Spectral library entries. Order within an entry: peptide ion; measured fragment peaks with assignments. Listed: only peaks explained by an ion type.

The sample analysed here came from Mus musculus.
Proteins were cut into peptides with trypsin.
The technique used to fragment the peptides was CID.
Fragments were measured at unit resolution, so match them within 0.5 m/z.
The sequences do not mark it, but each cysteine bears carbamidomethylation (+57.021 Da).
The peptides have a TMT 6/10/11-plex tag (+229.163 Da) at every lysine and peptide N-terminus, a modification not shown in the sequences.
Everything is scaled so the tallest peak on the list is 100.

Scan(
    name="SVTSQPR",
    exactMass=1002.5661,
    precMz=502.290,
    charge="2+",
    m_z=[157.94, 175.11, 272.11, 289.16, 317.13, 388.17, 398.04, 400.07, 416.21, 417.23, 487.25, 493.33, 517.17, 518.17, 586.20, 587.13, 588.08, 589.17, 604.13, 687.14, 688.21, 714.15, 732.18, 733.17, 829.39],
    h=[4, 7, 14, 4, 15, 5, 2, 3, 14, 2, 28, 100, 15, 2, 6, 2, 17, 4, 15, 20, 6, 22, 80, 15, 6],
    label=["y1-NH3", "y1", "y2", "a1", "b1", "a2", "b2-H2O", "y3", "b2", "b2 M+1", "y4", "parent-H2O²⁺", "b3", "b3 M+1", "b4-H2O", "b4-H2O M+1", "y5", "y5 M+1", "b4", "y6", "y6 M+1", "b5-H2O", "b5", "b5 M+1", "b6"]
)
Probability: 99%

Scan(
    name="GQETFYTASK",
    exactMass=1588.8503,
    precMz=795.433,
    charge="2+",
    m_z=[287.23, 376.23, 387.20, 415.22, 463.28, 516.25, 534.22, 535.22, 544.23, 545.15, 627.25, 635.29, 636.26, 645.25, 646.18, 764.27, 780.30, 786.54, 798.36, 945.45, 955.37, 1046.55, 1056.35, 1057.39, 1109.42, 1127.41, 1128.43, 1157.44, 1175.60, 1214.51, 1215.46, 1303.57, 1304.42],
    h=[6, 19, 6, 16, 29, 12, 25, 2, 42, 4, 2, 40, 5, 30, 4, 22, 9, 100, 32, 30, 35, 52, 22, 2, 8, 20, 2, 2, 20, 16, 3, 6, 2],
    label=["b1", "y1", "a2", "b2", "y2", "a3", "y3", "y3 M+1", "b3", "b3 M+1", "b4-H2O", "y4", "y4 M+1", "b4", "b4 M+1", "a5", "y5-H2O", "parent-H2O²⁺", "y5", "y6", "b6", "y7", "b7", "b7 M+1", "b8-H2O", "b8", "b8 M+1", "y8-H2O", "y8", "b9", "b9 M+1", "y9", "y9 M+1"]
)
Probability: 99%

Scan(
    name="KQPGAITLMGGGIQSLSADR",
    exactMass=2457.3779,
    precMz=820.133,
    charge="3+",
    m_z=[527.58, 577.99, 634.28, 648.26, 700.00, 715.45, 728.53, 776.29, 777.49, 784.38, 785.50, 795.79, 814.16, 906.17, 936.54, 1003.39, 1142.68, 1191.41, 1192.50, 1405.59],
    h=[48, 60, 42, 13, 100, 30, 45, 28, 16, 41, 72, 43, 25, 13, 12, 27, 20, 24, 21, 12],
    label=["b6²⁺", "b7²⁺", "b8²⁺", "y6", "b9²⁺", "b2", "b10²⁺", "y7", "y7 M+1", "a3", "b12²⁺", "y16²⁺", "parent-H2O³⁺", "b14²⁺", "y19²⁺", "y10", "b19²⁺", "y12", "y12 M+1", "y14"]
)
Probability: 99%

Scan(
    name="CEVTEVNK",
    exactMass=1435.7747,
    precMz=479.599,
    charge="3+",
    m_z=[295.29, 359.96, 376.17, 377.03, 410.34, 415.73, 424.78, 460.27, 465.08, 473.52, 474.16, 490.17, 491.23, 589.20, 618.11, 619.15, 718.23, 719.16, 848.23, 849.31],
    h=[26, 18, 23, 3, 9, 49, 42, 23, 8, 46, 20, 100, 10, 14, 9, 4, 2, 10, 73, 20],
    label=["y3²⁺", "b4²⁺ or y4²⁺", "y1", "y1 M+1", "y5²⁺", "b5-H2O²⁺", "b5²⁺", "y6²⁺", "b6-H2O²⁺", "parent-H2O³⁺", "b6²⁺", "y2", "y2 M+1", "y3", "b3", "b3 M+1", "y4", "b4", "b5", "b5 M+1"]
)
Probability: 99%